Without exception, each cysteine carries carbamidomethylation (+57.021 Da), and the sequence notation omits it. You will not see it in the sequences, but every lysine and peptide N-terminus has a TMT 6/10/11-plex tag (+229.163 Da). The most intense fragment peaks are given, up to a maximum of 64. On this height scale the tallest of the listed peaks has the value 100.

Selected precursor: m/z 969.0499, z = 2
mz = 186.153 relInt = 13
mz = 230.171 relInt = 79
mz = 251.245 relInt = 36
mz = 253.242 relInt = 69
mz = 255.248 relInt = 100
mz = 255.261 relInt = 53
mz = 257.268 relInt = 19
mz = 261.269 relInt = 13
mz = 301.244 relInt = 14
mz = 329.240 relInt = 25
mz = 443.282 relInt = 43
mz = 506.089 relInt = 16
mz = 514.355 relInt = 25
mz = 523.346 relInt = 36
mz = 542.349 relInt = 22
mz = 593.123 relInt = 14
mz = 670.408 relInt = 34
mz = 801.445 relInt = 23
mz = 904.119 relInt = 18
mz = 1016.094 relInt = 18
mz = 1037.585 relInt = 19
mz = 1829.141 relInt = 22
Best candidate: VNVAGMVLAGSADFK
Conf.: 0.99
PTMs: only the fixed ones
Molecular formula: C81[13C]8H147N19[15N]2O24S
Calculated mass: 1936.0858 Da
Precursor mass error: -0.3 ppm
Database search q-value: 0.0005
From protein: Eukaryotic peptide chain release factor subunit 1 (A0A3Q2E1M5)
Species: Cyprinodon variegatus
Order not fixed by the main ion series: A4-G5, L8-D13, F14-K15
Fragment ions: intact tag = 230.171 | a1 = 301.244 | b1 = 329.240 | b2 = 443.282 | a3 = 514.355 | y2 = 523.346 | b3 = 542.349 | b5 = 670.408 | b6 = 801.445 | y8 = 1037.585

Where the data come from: Derived from Cyprinodon variegatus. Experimental condition: run type: fraction series; material: liver; sex: male; TMT mix: 5 ethinyl estradiol 100 ng/L pools and 5 solvent control (DMSO) pools; time: 7 days exposure. The sample was digested using trypsin. Measurements were performed with LTQ Orbitrap Elite as the instrument.